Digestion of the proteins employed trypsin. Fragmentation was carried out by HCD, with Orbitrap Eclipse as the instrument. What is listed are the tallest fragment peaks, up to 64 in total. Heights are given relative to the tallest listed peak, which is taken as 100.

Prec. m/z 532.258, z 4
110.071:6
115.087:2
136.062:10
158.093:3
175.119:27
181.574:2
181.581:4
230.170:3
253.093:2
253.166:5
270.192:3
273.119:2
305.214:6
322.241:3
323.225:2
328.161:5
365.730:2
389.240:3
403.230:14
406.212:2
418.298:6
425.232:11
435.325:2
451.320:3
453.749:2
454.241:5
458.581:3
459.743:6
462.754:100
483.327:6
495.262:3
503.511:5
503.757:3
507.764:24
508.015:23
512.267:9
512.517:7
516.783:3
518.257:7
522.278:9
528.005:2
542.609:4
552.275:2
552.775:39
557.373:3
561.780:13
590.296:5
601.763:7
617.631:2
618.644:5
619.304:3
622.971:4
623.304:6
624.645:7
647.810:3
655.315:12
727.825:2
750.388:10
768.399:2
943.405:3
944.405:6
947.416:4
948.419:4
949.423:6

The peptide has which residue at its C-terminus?
Arginine [R].

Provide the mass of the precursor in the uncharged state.
2125.003 Da, calculated as (m/z − 1.00728) × 4.

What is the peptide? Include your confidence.
(tmtpro)-LRC(cam)DS(ph)ADLRHDIDR
ID confidence: 99%

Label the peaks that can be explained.
ion	m/z
y1 +R	175.119
y3 +ID	403.230
y4 +D	518.257
y5 +H	655.315
y5^2	328.161
y6^2 +R	406.212
y7^2 +L	462.754
b1 +(tmtpro)-L	418.298
b4^2 +RC(cam)D	425.232
b7^2 +S(ph)AD	601.763
y1-NH3	158.093
y2-NH3	273.119
y7-H2O^2	453.749
y7-NH3^2	454.241
y10-H3PO4^2	590.296
y11-H3PO4^2	647.810
y12-H3PO4^2	727.825
b2-NH3	557.373
b5-H3PO4^2	459.743
b6-H3PO4^2	495.262
b7-H3PO4^2	552.775
prec-H3PO4^4	507.764
prec-NH3^4	528.005
int. HD	253.093
int. LR	270.192
int. DLRH	522.278
immonium H	110.071
whole tag	305.214
prec-H3PO4^4+i	508.015